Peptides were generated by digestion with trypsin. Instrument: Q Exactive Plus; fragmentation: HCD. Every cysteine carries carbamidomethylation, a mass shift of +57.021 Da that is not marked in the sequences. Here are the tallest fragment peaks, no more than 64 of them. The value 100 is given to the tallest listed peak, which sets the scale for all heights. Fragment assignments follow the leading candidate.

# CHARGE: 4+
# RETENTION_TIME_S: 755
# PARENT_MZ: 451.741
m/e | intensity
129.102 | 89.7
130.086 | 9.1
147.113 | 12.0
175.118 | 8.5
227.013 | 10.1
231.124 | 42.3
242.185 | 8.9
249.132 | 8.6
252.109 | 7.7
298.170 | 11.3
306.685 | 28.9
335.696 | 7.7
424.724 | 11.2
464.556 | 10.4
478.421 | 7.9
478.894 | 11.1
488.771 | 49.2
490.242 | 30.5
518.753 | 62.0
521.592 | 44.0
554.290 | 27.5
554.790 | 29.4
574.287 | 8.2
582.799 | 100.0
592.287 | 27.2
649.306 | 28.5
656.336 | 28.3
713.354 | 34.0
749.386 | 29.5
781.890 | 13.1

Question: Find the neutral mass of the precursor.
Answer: Evaluating 4 × (m/z − 1.00728) gives 1802.935 Da.

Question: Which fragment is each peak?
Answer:
147.113: y1 +K
749.386: y6
488.771: y8^2 +AR
554.290: y9^2 +M
582.799: y10^2 +G
656.336: y11^2 +F
713.354: y12^2 +N
781.890: y13^2 +H
521.592: y13^3
242.185: b2 +LK
129.102: y1-18
130.086: y1-17
574.287: y10-17^2
252.109: HN internal
554.790: y9^2 iso1

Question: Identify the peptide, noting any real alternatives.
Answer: LKHNFGMARPEGYRK
Confidence in the match: 0.99

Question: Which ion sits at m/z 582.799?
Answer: That peak, m/z 582.799, is y10^2: the last 10 residues (GMARPEGYRK), charge 2+.

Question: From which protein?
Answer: Acetyl-coenzyme A carboxylase carboxyl transferase subunit alpha (accA, B8H2N7), residues 126 to 140.

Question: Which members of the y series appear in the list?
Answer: y1, y6, y8, y9, y10, y11, y12 and y13.